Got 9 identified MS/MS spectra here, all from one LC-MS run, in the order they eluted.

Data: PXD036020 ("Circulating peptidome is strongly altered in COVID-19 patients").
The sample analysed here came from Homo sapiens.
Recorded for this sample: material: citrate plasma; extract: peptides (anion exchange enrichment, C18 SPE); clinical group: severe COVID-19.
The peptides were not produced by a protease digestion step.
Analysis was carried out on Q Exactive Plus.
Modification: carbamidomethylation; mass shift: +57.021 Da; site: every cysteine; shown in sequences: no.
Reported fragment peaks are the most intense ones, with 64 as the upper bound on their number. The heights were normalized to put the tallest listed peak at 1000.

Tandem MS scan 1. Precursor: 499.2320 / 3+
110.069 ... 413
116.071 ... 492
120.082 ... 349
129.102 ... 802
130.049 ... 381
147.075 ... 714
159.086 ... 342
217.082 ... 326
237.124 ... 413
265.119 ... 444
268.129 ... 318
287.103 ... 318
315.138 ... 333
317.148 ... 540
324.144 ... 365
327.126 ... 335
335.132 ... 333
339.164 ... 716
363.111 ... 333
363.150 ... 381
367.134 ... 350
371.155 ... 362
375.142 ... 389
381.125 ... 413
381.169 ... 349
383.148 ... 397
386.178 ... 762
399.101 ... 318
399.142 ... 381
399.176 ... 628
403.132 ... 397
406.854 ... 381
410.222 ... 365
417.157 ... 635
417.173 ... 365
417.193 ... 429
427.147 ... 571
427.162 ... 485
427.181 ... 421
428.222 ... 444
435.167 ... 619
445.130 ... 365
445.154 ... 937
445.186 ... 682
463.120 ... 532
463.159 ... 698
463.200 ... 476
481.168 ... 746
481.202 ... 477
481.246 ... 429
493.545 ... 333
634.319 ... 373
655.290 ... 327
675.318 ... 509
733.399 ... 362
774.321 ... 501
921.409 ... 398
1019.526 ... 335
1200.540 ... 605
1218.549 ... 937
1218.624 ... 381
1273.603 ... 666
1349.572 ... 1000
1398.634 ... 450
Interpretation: PSDKFFTSHNGMQ, secure
Monoisotopic mass: 1494.6562 Da
Source protein: Fibrinogen gamma chain (FGG, P02679)
Marked peaks:
ion	m/z
imm. H	110.069
imm. F	120.082
y(1)-17	130.049
y(1)	147.075
y(3)	335.132
b(4)	428.222
p-17^3	493.545
b(12)^2	675.318
y(7)	774.321
y(8)	921.409
b(11)-18	1200.540
b(11)	1218.549
b(12)	1349.572
y(12)	1398.634

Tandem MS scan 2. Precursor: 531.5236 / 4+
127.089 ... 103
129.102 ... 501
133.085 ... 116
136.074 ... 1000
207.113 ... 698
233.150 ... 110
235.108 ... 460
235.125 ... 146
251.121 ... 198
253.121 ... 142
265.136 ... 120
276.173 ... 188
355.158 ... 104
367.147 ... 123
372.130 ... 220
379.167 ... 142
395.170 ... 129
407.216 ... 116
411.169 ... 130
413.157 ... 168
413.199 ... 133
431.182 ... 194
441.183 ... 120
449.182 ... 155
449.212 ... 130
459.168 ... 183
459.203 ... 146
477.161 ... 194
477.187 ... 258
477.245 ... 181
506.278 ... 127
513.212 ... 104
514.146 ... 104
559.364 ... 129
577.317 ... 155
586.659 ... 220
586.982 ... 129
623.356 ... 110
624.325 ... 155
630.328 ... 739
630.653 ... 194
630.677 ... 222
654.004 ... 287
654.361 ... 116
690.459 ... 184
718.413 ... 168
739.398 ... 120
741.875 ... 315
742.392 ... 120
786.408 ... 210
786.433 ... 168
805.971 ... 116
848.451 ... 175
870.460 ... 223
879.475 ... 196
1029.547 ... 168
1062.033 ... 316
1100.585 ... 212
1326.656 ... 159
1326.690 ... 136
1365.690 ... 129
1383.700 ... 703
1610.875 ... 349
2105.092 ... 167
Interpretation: YAMFKVGPEADKYRLTYA, secure
Monoisotopic mass: 2122.0557 Da
Source protein: Fibrinogen gamma chain (FGG, P02679)
Marked peaks:
ion	m/z
imm. Y	136.074
a(2)	207.113
b(2)	235.108
y(2)	253.121
internal-FK	276.173
internal-GPEA	355.158
internal-MFK	407.216
y(8)-18^2	506.278
b(4)	513.212
y(15)^3	586.659
y(5)	623.356
b(16)^3	624.325
y(16)^3	630.328
y(16)^3 13C	630.653
y(17)^3	654.004
y(13)^2	741.875
y(6)	786.408
y(15)-18^2	870.460
y(15)^2	879.475
y(8)	1029.547
p^2	1062.033
y(9)	1100.585
y(11)	1326.656
y(12)-18	1365.690
y(12)	1383.700
y(14)	1610.875

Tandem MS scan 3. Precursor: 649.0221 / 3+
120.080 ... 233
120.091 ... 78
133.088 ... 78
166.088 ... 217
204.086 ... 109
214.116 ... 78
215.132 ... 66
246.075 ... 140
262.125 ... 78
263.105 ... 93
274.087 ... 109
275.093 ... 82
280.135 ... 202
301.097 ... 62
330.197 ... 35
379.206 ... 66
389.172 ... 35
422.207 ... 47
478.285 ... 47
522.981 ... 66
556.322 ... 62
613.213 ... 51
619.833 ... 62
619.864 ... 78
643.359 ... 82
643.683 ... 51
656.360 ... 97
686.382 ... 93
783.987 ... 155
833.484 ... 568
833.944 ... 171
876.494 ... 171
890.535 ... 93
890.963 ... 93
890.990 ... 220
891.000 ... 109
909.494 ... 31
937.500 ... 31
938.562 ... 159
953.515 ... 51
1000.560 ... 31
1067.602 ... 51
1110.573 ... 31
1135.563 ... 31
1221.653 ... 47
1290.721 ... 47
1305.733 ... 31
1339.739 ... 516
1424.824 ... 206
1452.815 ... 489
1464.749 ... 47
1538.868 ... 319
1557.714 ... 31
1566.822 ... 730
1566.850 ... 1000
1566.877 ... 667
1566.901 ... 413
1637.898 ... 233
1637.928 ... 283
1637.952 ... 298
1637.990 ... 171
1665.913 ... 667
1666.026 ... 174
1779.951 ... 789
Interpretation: SVLRTELRPGETLNVNF, secure
Monoisotopic mass: 1944.0429 Da
Source protein: Complement C3 (C3, P01024)
Marked peaks:
ion	m/z
imm. F	120.080
y(1)	166.088
internal-NV	214.116
y(2)-17	263.105
y(2)	280.135
y(3)	379.206
b(8)^2	478.285
b(11)^2	619.833
p-17^3	643.359
p-17^3 13C	643.683
b(6)	686.382
b(15)^2	833.484
b(8)-17	938.562
b(11)-17	1221.653
b(12)	1339.739
a(13)	1424.824
b(13)	1452.815
a(14)	1538.868
b(14)	1566.850
a(15)	1637.928
b(15)	1665.913
b(16)	1779.951

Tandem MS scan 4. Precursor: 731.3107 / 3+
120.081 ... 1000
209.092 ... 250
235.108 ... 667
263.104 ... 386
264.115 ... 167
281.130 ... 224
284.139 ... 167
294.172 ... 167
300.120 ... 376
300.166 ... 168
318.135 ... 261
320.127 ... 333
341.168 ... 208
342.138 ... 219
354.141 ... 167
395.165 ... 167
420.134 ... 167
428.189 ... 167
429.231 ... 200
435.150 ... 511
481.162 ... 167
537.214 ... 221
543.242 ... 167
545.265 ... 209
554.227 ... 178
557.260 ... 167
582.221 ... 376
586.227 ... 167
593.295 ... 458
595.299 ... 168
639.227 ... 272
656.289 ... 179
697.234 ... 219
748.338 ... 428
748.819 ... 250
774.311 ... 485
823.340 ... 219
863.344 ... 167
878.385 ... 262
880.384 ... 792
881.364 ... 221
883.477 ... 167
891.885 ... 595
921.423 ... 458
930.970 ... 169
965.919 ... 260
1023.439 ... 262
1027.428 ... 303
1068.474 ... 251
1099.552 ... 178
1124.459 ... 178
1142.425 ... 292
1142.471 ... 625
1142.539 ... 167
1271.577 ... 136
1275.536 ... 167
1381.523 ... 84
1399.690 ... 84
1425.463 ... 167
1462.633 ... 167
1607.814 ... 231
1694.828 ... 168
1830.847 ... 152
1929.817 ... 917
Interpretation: FDFGDDPSDKFFTSHNGMQ, secure
Monoisotopic mass: 2190.8953 Da
Source protein: Fibrinogen gamma chain (FGG, P02679)
Marked peaks:
ion	m/z
imm. F	120.081
a(2)	235.108
b(2)	263.104
internal-DPS	300.120
internal-DFG	320.127
internal-DFGD	435.150
b(10)-17^2	554.227
b(5)	582.221
y(5)	586.227
y(11)^2	656.289
b(6)	697.234
y(13)^2	748.338
y(7)	774.311
y(15)^2	863.344
b(8)	881.364
y(16)^2	891.885
y(8)	921.423
b(18)^2	1023.439
y(9)	1068.474
b(10)	1124.459
y(17)	1929.817

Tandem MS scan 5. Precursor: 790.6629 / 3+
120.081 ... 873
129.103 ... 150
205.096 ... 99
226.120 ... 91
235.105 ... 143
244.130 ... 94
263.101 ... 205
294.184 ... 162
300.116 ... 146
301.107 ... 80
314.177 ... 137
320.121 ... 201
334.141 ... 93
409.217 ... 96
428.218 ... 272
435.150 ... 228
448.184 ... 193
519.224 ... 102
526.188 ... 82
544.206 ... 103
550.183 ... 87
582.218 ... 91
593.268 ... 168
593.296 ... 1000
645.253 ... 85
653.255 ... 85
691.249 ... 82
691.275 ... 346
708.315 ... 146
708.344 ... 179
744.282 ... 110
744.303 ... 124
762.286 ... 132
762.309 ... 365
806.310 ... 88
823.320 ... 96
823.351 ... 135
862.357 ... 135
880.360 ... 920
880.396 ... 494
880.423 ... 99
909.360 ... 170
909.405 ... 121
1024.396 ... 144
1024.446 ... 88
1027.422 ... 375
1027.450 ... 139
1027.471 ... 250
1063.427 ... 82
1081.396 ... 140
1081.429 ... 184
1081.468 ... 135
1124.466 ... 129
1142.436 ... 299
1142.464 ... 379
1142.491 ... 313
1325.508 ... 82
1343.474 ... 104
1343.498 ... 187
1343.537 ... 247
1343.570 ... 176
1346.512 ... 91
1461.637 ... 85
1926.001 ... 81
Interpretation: FAGGDAGDAFDGFDFGDDPSDKF, secure
Monoisotopic mass: 2368.9397 Da
Source protein: Fibrinogen gamma chain (FGG, P02679)
Marked peaks:
ion	m/z
imm. F	120.081
internal-GF	205.096
internal-FD-28	235.105
internal-DK	244.130
internal-FD	263.101
y(2)	294.184
internal-DPS	300.116
internal-FDG	320.121
internal-DAF	334.141
y(3)	409.217
internal-PSDK	428.218
internal-DGFD	435.150
b(5)	448.184
b(6)	519.224
y(5)	593.296
y(11)^2	645.253
b(8)	691.275
y(6)	708.315
b(9)-18	744.303
b(9)	762.309
y(7)-17	806.310
y(7)	823.351
y(8)-18	862.357
y(8)	880.360
b(10)	909.360
b(11)	1024.396
y(9)	1027.450
b(12)-18	1063.427
b(12)	1081.429
y(10)-18	1124.466
y(10)	1142.464
b(14)-18	1325.508
b(14)	1343.498
y(12)	1346.512
y(13)	1461.637

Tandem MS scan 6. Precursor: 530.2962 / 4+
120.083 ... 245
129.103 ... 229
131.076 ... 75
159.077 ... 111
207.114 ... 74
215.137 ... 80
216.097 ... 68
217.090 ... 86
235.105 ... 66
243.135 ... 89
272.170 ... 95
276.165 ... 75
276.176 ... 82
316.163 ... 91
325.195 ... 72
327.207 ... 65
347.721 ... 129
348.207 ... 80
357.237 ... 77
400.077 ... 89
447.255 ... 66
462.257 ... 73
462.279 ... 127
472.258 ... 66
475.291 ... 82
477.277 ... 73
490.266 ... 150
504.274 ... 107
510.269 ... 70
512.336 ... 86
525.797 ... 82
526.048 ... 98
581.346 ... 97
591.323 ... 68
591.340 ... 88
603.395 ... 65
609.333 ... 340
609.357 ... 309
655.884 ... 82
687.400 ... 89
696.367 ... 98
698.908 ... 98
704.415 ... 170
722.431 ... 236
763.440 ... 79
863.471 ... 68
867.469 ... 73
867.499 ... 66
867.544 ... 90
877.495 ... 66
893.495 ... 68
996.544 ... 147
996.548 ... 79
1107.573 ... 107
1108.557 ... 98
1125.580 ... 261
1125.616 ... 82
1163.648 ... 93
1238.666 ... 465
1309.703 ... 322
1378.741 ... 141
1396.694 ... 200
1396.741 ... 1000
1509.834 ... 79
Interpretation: FKVSFLSALEEYTKKLNT, secure
Monoisotopic mass: 2117.1409 Da
Source protein: Apolipoprotein A-I (APOA1, P02647)
Marked peaks:
ion	m/z
imm. F	120.083
internal-SA	159.077
internal-SF-28	207.114
internal-LE-28	215.137
y(2)-18	216.097
y(2)-17	217.090
internal-SF	235.105
internal-LE	243.135
b(2)	276.176
b(3)-18	357.237
b(4)	462.279
y(4)	475.291
y(8)-17^2	490.266
p-18^4	525.797
p-17^4	526.048
a(5)	581.346
b(15)^3	591.323
b(5)-18	591.340
y(5)	603.395
b(5)	609.333
y(6)-17	687.400
y(6)	704.415
b(6)	722.431
b(8)-17	863.471
y(7)	867.499
b(15)-18^2	877.495
y(8)	996.544
y(9)-18	1107.573
y(9)-17	1108.557
y(9)	1125.580
y(10)	1238.666
y(11)	1309.703
y(12)-18	1378.741
b(12)-18	1396.694
y(12)	1396.741
y(13)	1509.834

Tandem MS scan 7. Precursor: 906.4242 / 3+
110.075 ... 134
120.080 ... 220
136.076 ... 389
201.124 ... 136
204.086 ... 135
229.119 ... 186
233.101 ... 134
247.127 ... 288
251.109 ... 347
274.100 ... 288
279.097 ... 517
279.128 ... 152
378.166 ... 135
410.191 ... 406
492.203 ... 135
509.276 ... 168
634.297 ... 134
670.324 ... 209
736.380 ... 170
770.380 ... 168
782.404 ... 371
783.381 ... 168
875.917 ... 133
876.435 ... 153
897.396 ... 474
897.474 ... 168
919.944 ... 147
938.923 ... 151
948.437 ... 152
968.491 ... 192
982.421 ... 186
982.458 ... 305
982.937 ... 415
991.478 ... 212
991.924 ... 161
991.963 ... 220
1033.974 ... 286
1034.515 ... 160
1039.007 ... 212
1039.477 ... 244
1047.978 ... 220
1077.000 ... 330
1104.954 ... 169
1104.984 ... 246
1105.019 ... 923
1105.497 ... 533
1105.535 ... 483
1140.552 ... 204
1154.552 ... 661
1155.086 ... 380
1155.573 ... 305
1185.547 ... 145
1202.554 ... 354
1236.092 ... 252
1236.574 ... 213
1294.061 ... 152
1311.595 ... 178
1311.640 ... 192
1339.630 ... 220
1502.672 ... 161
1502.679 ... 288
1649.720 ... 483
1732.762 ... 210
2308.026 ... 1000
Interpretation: YSRIFDDFGTHYFTSGSLGGVYDL, secure
Monoisotopic mass: 2716.2445 Da
Source protein: Complement component C6 (C6, P13671)
Marked peaks:
ion	m/z
imm. H	110.075
imm. F	120.080
imm. Y	136.076
internal-SL	201.124
y(2)-18	229.119
b(2)-18	233.101
y(2)	247.127
b(2)	251.109
internal-YD	279.097
internal-VYD	378.166
y(3)	410.191
y(4)	509.276
b(11)^2	670.324
y(7)	736.380
b(6)	782.404
b(14)^2	875.917
b(7)	897.396
b(16)-18^2	938.923
y(18)^2	968.491
b(17)-18^2	982.421
b(17)-17^2	982.937
b(17)^2	991.478
b(18)-18^2	1039.007
b(18)-17^2	1039.477
b(18)^2	1047.978
b(20)^2	1105.019
b(20)^2 13C	1105.535
b(21)^2	1154.552
b(10)-17	1185.547
b(10)	1202.554
b(22)^2	1236.092
b(22)^2 13C	1236.574
a(11)	1311.640
b(11)	1339.630
b(12)	1502.672
b(13)	1649.720
b(14)-18	1732.762
b(21)	2308.026

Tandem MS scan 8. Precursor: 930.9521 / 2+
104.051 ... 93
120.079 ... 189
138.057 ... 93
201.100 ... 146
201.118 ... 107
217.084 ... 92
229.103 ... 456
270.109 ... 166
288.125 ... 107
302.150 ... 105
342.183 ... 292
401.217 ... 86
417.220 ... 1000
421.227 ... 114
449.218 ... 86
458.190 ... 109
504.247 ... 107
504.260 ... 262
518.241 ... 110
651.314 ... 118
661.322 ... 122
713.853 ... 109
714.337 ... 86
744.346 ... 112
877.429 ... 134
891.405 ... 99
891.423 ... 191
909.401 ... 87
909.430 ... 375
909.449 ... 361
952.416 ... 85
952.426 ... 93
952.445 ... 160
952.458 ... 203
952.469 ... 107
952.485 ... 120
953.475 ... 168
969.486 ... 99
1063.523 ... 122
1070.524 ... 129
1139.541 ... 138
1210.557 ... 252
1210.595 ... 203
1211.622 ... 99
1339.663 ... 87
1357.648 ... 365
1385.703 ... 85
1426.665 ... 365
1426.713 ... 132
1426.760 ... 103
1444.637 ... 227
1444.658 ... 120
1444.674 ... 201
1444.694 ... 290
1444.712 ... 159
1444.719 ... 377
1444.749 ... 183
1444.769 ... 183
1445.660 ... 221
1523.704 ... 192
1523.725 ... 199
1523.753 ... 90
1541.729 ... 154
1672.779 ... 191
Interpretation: DTASTGKTFPGFFSPMLG, secure
Monoisotopic mass: 1859.8764 Da
Source protein: Fibrinogen alpha chain (FGA, P02671)
Marked peaks:
ion	m/z
imm. M	104.051
imm. F	120.079
b(2)	217.084
internal-PM	229.103
b(3)-18	270.109
b(3)	288.125
y(3)-18	302.150
internal-PML	342.183
y(4)	417.220
internal-FPGF	449.218
b(5)-18	458.190
y(5)	504.247
y(6)	651.314
b(7)	661.322
b(14)-18^2	713.853
b(14)-17^2	714.337
b(8)-18	744.346
b(9)-18	891.423
b(9)	909.430
y(9)	952.458
y(9) 13C	953.475
b(11)	1063.523
b(12)	1210.557
b(13)-18	1339.663
b(13)	1357.648
y(13)	1385.703
b(14)-18	1426.665
b(14)	1444.674
b(15)-18	1523.725
b(15)	1541.729
b(16)	1672.779

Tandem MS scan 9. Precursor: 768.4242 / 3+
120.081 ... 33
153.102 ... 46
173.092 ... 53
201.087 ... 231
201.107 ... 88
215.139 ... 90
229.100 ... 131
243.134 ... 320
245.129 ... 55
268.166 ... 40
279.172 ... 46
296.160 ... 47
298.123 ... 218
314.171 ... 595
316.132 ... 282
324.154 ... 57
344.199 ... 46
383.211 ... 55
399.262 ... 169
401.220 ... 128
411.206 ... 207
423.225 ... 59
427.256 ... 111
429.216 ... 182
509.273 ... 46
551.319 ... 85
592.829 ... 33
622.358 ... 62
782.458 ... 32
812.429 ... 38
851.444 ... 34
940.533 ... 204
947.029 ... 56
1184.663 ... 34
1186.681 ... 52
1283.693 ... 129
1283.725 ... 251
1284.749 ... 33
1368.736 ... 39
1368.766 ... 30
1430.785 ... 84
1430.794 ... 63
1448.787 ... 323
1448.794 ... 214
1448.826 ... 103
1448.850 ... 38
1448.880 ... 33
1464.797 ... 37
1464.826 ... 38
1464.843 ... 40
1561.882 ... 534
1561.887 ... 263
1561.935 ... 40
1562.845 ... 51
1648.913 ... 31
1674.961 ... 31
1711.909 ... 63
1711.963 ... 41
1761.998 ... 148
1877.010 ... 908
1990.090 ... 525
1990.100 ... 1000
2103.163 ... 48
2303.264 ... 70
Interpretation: EAIPMSIPPEVKFNKPFVFL, probable
Monoisotopic mass: 2302.2435 Da
Source protein: Alpha-1-antitrypsin (SERPINA1, P01009)
Marked peaks:
ion	m/z
imm. F	120.081
a(2)	173.092
b(2)	201.087
y(2)	279.172
b(3)-18	296.160
internal-PMS-18	298.123
b(3)	314.171
internal-PMS	316.132
internal-PPE	324.154
internal-PFV	344.199
internal-PPEV	423.225
internal-IPMS	429.216
internal-PPEVK	551.319
y(5)	622.358
y(16)^2	947.029
y(12)	1464.826
y(13)	1561.882
y(14)	1674.961
y(15)	1761.998
y(17)	1990.090
y(18)	2103.163
p	2303.264